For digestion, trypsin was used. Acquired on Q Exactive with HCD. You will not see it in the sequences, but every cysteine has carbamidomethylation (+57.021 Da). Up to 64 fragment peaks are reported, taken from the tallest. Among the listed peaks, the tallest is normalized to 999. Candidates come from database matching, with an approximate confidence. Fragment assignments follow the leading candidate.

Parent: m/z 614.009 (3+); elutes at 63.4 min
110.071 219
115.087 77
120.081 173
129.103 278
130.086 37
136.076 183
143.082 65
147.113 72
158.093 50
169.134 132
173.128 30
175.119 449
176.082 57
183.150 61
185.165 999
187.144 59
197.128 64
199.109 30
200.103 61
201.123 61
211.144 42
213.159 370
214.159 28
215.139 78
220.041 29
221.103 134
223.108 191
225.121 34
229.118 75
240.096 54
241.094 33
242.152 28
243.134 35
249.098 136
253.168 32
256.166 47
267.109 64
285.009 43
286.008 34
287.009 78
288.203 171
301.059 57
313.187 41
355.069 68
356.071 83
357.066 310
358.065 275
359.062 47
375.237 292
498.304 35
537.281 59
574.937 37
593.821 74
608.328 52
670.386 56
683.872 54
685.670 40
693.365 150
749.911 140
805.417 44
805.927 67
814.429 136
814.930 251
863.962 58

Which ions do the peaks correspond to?
175.12: y1; 375.24: y3; 537.28: y9^2; 593.82: y10^2; 693.37: y12^2; 749.91: y13^2; 814.43: y14^2; 863.96: y15^2; 213.16: b2; 158.09: y1-17; 805.42: y14-18^2; 805.93: y14-17^2; 185.17: a2; 608.33: precursor-17^3; 173.13: int IS-28; 200.10: int AQ; 201.12: int IS; 215.14: int EL-28; 225.12: int EL-18; 229.12: int VE; 243.13: int EL; 313.19: int LAQ; 814.93: y14^2 isotope

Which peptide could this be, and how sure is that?
1. IVELAQLGIRPCDISR, confident

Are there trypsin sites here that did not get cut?
Missed sites: 0.

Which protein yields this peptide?
Paired box protein Pax-1 (PAX1, P15863), residues 123 to 138 (shared; other genes: 1).

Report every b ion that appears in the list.
b2.

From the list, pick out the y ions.
y1, y3, y9, y10, y12, y13, y14 and y15.